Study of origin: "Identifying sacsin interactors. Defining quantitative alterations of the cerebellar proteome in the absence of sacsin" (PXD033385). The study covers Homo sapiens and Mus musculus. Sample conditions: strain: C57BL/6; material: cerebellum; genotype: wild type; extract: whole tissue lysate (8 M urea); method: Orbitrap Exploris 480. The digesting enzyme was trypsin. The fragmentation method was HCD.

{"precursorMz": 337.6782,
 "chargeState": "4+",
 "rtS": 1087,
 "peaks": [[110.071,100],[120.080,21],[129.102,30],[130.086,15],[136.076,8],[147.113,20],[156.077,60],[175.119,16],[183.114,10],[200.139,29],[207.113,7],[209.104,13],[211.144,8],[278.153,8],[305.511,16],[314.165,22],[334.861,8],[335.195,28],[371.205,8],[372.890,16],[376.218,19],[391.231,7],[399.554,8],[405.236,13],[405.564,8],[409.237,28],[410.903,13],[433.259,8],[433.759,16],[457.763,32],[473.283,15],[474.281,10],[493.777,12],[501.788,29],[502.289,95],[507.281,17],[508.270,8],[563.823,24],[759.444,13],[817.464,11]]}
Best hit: SFHHVTHDLVR - low, 60%
Ions assigned:
* 175.12 = y1
* 502.29 = y4
* 207.11 = a2
* 110.07 = imm. H
* 120.08 = imm. F